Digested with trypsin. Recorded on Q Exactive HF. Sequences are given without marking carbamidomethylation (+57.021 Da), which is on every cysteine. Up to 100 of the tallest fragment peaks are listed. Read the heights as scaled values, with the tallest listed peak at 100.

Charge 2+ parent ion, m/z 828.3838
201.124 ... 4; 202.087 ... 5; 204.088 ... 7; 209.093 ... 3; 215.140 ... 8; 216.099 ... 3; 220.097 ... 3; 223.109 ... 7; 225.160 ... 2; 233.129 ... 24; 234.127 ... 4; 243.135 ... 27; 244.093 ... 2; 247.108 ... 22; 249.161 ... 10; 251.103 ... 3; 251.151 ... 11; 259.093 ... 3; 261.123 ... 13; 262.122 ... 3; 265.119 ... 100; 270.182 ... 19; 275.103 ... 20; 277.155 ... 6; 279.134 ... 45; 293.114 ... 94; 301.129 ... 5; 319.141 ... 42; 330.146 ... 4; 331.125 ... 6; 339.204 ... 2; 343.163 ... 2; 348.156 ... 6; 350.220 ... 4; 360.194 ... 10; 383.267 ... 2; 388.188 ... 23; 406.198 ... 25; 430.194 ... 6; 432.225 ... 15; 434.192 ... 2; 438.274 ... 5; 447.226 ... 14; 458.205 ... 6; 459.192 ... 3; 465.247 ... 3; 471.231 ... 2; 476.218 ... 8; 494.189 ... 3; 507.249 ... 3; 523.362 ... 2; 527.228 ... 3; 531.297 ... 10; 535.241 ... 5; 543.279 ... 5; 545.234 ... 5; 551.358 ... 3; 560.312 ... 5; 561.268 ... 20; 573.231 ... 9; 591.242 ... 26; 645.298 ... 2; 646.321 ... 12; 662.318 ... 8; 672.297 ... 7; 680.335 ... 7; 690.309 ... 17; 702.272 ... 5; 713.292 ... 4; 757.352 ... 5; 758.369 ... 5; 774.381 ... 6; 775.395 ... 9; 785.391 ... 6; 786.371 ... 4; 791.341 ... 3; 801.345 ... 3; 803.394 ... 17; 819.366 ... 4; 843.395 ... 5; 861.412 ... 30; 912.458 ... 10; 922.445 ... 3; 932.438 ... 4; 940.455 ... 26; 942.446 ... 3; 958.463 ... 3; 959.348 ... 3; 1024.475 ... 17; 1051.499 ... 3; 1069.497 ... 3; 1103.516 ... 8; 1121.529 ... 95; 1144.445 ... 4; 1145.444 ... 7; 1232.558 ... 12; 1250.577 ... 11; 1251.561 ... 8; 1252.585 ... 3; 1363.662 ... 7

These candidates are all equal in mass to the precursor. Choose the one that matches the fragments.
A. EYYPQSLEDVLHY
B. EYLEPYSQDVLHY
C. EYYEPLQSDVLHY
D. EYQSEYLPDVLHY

B, which is EYLEPYSQDVLHY.

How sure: very strong
Peak identities: y2 (319.141) | y3 (432.225) | y4 (531.297) | y5 (646.321) | y6 (774.381) | y7 (861.412) | y8 (1024.475) | y9 (1121.529) | y9^2 (561.268) | y10 (1250.577) | y11 (1363.662) | b2 (293.114) | b3 (406.198) | b4 (535.241) | y2-H2O (301.129) | y6-NH3 (757.352) | y7-H2O (843.395) | y9-H2O (1103.516) | y10-H2O (1232.558) | b2-H2O (275.103) | b3-H2O (388.188) | a2 (265.119) | a4 (507.249) | int(LE-CO) (215.140) | int(SQ) (216.099) | int(YS-CO) (223.109) | int(PY-CO) (233.129) | int(LE) (243.135) | int(QD) (244.093) | int(YL-CO) (249.161) | int(YS) (251.103) | int(LH) (251.151) | int(PY) (261.123) | int(YL) (277.155) | int(PYS-H2O) (330.146) | int(SQD) (331.125) | int(QDV) (343.163) | int(PYS) (348.156) | int(VLH) (350.220) | int(SQDV) (430.194) | int(DVLH) (465.247) | int(PYSQ) (476.218) | int(YSQD) (494.189) | int(PYSQD) (591.242) | int(PYSQDV) (690.309)